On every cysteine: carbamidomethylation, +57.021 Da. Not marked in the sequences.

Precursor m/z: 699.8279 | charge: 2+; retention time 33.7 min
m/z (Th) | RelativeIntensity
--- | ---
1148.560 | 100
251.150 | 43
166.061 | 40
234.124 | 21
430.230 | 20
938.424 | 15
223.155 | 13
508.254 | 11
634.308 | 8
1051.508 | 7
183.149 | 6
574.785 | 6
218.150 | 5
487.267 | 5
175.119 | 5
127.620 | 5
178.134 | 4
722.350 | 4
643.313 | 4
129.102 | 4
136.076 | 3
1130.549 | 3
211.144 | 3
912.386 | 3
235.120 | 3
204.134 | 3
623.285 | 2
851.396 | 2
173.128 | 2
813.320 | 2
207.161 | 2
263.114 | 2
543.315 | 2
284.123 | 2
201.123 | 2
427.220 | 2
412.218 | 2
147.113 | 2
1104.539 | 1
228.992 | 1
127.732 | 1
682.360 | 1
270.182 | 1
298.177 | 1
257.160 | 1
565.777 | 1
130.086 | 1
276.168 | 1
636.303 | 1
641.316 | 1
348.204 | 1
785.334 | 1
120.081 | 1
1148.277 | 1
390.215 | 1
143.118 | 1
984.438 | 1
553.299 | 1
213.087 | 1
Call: CGTEDHIVPWGK
Assignment confidence: highly likely
Modifications: only the fixed ones
Elemental formula: C61H91N17O19S
Mass error: +1.0 ppm
Share of listed intensity explained: 5%
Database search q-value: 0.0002
Order not fixed by the main ion series: C1-I7
Peak identities: y1-H2O at 129.102, y1-NH3 at 130.086, y1 at 147.113, y2 at 204.134, y3 at 390.215, y4 at 487.267, b7 at 813.320, b8 at 912.386
Probable co-eluting peptide: IHPLSEVDTMTR [z=2] - y1 at 175.119, b2 at 251.150, y2 at 276.168, b3 at 348.204, y4 at 508.254, y5 at 623.285, y6 at 722.350, y7 at 851.396, y8 at 938.424, y9 at 1051.508, y10 at 1148.560

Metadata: The sample: organism: Metallosphaera javensis; material: whole cells; treatment: none (host monoculture). Proteins were proteolysed with trypsin. Instrument: Orbitrap Exploris 480; fragmentation: HCD.